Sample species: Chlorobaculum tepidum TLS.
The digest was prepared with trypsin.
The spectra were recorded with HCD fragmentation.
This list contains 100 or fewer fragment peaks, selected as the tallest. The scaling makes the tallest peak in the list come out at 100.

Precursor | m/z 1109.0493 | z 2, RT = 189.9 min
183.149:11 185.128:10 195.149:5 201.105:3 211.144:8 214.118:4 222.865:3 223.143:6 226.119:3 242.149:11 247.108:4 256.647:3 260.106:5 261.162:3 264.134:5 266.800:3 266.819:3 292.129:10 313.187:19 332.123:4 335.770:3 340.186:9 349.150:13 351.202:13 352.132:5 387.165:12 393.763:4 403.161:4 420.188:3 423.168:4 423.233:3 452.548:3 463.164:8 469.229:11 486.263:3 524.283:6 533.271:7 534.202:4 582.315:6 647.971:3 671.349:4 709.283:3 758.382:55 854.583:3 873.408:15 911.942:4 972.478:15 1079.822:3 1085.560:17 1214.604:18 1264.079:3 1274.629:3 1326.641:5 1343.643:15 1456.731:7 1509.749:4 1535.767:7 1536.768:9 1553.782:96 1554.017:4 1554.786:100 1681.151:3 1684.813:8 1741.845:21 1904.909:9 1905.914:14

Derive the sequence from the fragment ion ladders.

Taking the precursor at m/z 1109.0493 with its charge of 2+, we get a neutral mass of 2216.084 Da.

We read the y series from the C-terminus, starting from water plus a proton (19.018):
y? 423.233: +404.215 = residues not identified by this step
y? 524.283: +101.050 = T
y? 671.349: +147.066 = F
y? 758.382: +87.033 = S
y? 873.408: +115.026 = D
y? 972.478: +99.070 = V
y? 1085.560: +113.082 = L/I
y? 1214.604: +129.044 = E
y? 1343.643: +129.039 = E
y? 1456.731: +113.088 = L/I
y? 1553.782: +97.051 = P
y? 1684.813: +131.031 = M
y? 1741.845: +57.032 = G
y? 1904.909: +163.064 = Y
Step from the final y ion to the whole peptide (MH+): 312.18 = possibly R + R

b ladder (N-terminus first), start = proton (1.007):
b2 185.128: +184.121 = a gap that could be A + L/I
b3 313.187: +128.059 = Q
b5 533.271: +220.084 = a gap that could be G + Y

Result: <184.121>QYGMPLEELVDSFT<404.215>, incomplete where a mass is shown. Leu and Ile weigh the same, so both are written L.

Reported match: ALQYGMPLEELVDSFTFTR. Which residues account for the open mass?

184.121: AL, 184.121 by calculation
404.215: FTR, 404.217 by calculation
Peptide mass: 2216.082 Da (calculated).

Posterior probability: 99%
Fragment annotation: 423.233 = y3; 524.283 = y4; 671.349 = y5; 758.382 = y6; 873.408 = y7; 972.478 = y8; 1085.560 = y9; 1214.604 = y10; 1343.643 = y11; 1456.731 = y12; 1553.782 = y13; 1684.813 = y14; 1741.845 = y15; 1904.909 = y16; 185.128 = b2; 313.187 = b3; 533.271 = b5; 1535.767 = y13-H2O; 1536.768 = y13-NH3; 183.149 = internal PL-CO; 211.144 = internal PL; 242.149 = internal LQ; 264.134 = internal QY-CO; 292.129 = internal QY; 340.186 = internal PLE; 349.150 = internal QYG; 352.132 = internal YGM; 469.229 = internal PLEE; 582.315 = internal PLEEL; 1554.786 = y13 isotope; 1905.914 = y16 isotope